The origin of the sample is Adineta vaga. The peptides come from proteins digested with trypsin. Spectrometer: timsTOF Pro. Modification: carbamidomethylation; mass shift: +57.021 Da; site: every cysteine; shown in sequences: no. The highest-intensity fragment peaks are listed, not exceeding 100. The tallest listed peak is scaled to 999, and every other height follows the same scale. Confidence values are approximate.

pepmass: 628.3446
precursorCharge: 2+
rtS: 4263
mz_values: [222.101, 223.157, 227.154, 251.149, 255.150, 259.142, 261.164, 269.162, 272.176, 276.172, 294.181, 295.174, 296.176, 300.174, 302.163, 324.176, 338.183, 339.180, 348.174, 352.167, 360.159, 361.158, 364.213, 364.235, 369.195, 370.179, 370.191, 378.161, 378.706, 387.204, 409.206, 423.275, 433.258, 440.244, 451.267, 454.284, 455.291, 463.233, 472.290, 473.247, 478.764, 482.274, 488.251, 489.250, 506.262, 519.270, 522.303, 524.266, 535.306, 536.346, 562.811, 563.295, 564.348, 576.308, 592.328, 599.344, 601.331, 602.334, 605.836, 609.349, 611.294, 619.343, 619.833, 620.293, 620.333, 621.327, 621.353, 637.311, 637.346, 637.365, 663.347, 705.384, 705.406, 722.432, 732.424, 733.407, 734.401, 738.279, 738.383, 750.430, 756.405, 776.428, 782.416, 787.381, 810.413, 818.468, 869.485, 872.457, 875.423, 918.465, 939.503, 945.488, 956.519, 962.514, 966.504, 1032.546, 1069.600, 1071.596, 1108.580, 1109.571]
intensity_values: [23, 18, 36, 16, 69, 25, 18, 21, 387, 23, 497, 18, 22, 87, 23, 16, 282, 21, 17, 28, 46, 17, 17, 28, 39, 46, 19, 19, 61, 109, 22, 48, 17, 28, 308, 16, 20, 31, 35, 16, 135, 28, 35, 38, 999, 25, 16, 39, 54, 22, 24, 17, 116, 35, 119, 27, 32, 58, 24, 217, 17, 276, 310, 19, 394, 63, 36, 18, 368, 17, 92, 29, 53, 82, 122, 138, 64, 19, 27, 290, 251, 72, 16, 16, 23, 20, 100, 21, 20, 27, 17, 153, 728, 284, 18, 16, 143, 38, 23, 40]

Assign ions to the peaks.
y(4) (506.26), y(8) (956.52), y(2) (294.18), prec-NH3^2+i (620.33), a(2) (272.18), b(5) (637.35), prec-NH3^2 (619.83), internal-ISLH (451.27), b(6) (750.43), b(8) (962.51), internal-SLH (338.18), y(5) (619.34), y(6) (756.41), a(5) (609.35), y(9) (1069.60), y(8)^2 (478.76), b(6)-H2O (732.42), b(3) (387.20), y(7) (869.49), b(2) (300.17), a(6) (722.43), y(6)^2 (378.71), y(9)^2 (535.31), b(9) (1109.57), b(3)-H2O (369.20), y(4)-H2O (488.25), y(5)-H2O (601.33), internal-HIPD (463.23), internal-LHI (364.24), b(4)-H2O (482.27), y(6)-H2O (738.38), y(2)-H2O (276.17), y(3) (409.21), y(6)-NH3^2 (370.19), internal-LH-CO (223.16), y(8)-NH3 (939.50), internal-LH (251.15)

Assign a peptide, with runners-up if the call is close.
WISLHIPDFK
Confidence in the match: 99%
Also possible: none

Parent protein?
ribose-phosphate diphosphokinase (EDS130_LOCUS12027, A0A814CVV0, Adineta ricciae), residues 214 to 223 (not unique: other genes encoding it, 10).